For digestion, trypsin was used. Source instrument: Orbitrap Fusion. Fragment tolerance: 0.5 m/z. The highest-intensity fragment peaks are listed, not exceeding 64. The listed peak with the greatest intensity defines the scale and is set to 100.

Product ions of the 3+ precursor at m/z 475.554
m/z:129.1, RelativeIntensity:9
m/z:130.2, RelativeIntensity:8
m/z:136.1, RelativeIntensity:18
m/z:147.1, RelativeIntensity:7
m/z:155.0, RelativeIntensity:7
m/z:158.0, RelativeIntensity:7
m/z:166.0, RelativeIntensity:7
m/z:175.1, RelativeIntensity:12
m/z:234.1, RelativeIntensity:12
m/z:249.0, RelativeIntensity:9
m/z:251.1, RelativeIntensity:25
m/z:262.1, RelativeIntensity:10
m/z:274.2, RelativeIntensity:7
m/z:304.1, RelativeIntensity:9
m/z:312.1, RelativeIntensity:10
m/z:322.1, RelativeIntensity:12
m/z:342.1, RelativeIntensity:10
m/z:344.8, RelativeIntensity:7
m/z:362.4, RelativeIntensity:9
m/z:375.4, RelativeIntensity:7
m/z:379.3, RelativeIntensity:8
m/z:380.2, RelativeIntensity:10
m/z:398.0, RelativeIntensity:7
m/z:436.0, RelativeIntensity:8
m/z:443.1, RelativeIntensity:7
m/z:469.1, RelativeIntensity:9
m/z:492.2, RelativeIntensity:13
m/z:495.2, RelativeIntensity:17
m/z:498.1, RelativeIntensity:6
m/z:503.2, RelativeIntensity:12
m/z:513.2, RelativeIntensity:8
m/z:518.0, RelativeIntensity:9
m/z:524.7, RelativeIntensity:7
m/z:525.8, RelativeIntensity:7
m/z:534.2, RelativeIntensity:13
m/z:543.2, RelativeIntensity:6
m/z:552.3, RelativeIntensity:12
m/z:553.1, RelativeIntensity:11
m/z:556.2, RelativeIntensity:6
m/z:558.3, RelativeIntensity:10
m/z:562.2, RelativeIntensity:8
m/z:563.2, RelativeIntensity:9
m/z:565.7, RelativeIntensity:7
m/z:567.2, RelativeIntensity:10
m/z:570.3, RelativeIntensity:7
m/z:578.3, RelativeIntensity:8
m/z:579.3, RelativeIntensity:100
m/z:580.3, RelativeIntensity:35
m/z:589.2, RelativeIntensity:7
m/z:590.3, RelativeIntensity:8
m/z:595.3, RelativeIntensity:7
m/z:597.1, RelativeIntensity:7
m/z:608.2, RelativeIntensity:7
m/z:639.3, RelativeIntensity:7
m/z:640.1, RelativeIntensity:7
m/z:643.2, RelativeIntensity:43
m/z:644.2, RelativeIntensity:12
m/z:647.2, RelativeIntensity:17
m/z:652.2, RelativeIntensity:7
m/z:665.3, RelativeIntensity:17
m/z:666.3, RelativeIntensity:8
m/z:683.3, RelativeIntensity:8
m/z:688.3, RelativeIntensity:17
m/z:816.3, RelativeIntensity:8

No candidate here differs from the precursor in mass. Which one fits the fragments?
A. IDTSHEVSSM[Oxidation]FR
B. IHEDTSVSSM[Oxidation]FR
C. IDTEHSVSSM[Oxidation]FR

(B)
Matched b and y ion counts: 9 for A, 11 for B and 8 for C.

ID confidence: 99%
Ions assigned: 175.1 y1, 251.1 b2, 322.1 y2, 342.1 b6^2, 380.2 b3, 469.1 y3, 495.2 b4, 552.3 b10^2, 556.2 y4, 578.3 b5-H2O, 643.2 y5, 644.2 y5 M+1, 665.3 b6-H2O, 666.3 b6-H2O M+1, 683.3 b6